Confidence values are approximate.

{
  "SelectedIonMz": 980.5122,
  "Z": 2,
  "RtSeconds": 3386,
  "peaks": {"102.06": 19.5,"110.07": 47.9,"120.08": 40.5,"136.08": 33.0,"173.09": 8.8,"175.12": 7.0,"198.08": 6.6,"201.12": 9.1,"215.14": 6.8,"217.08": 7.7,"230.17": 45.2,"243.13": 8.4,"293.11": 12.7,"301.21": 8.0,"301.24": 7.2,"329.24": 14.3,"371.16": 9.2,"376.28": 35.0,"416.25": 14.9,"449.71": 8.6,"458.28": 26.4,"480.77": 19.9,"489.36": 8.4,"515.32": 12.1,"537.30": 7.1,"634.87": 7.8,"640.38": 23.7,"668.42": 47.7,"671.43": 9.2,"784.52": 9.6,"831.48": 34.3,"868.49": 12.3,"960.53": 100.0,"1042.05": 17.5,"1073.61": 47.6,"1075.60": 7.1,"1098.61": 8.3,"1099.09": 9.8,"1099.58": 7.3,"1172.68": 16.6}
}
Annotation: 329.24 [b1 +[TMT6plex]-V], 458.28 [b2 +E], 668.42 [b4 +PL], 831.48 [b5 +Y], 960.53 [b6 +E], 1073.61 [b7 +L], 1172.68 [b8 +V], 301.24 [a1], 173.09 [int. TA], 201.12 [int. VT], 217.08 [int. TD], 293.11 [int. YE], 102.06 [Imm-E], 120.08 [Imm-F], 136.08 [Imm-Y], 230.17 [tag ion]
Putative IDs: {"[TMT6plex]-VEPLYELVTATDFAY": "99%"}
Theoretical neutral mass: 1959.0080 Da
Precursor error: +0.9 ppm
Share of listed intensity explained: 60%
Cleavages seen: 7 of 14
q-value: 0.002
Observed mass: 1959.010 Da
Termini: one end was not made by the enzyme

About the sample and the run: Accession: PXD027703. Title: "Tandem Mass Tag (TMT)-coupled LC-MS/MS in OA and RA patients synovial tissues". The sample analysed here came from Homo sapiens. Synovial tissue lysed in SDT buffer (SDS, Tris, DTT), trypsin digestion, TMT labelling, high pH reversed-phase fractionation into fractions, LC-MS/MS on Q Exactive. Conditions of this sample: run type: fraction series; material: synovial tissue; mixed groups: rheumatoid arthritis pools and osteoarthritis pools; extract: high pH reversed-phase peptide fraction. Proteins were proteolysed with trypsin. Instrument: Q Exactive; fragmentation: HCD.